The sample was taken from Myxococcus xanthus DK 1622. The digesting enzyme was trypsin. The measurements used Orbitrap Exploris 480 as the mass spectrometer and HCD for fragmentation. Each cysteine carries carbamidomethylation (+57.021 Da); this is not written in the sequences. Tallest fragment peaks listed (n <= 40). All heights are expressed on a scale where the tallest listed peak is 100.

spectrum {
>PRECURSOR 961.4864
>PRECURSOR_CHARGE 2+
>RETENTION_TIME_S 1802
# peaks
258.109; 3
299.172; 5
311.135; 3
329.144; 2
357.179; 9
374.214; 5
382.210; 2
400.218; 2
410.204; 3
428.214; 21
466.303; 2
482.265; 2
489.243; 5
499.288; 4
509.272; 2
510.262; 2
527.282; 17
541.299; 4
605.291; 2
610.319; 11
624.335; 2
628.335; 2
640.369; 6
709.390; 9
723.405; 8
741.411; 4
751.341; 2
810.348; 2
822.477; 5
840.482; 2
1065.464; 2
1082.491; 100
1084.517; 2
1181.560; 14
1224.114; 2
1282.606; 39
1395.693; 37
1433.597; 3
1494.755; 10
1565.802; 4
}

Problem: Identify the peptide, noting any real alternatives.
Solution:
1. VEQAVITVPAYFDDAQR (99%)

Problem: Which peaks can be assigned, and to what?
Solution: internal-EQ 258.109 | internal-QAV 299.172 | internal-EQA-H2O 311.135 | internal-EQA 329.144 | b(3) 357.179 | y(3) 374.214 | a(4) 400.218 | b(4)-H2O 410.204 | b(4) 428.214 | y(4) 489.243 | a(5) 499.288 | b(5)-H2O 509.272 | b(5)-NH3 510.262 | b(5) 527.282 | b(6) 640.369 | b(7)-H2O 723.405 | b(7) 741.411 | y(6) 751.341 | b(8)-H2O 822.477 | b(8) 840.482 | y(9)-NH3 1065.464 | y(9) 1082.491 | y(10) 1181.560 | y(11) 1282.606 | y(12) 1395.693 | y(13) 1494.755 | y(14) 1565.802

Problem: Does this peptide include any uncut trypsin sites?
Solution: Count: 0.

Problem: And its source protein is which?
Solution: Chaperone protein HscA homolog (hscA, Q1D2G2), residues 148 to 164.

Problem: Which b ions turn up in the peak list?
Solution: b3, b4, b5, b6, b7 and b8.

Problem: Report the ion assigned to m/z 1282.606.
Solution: m/z 1282.606 represents y(11), namely the last 11 residues (TVPAYFDDAQR), charge 1+.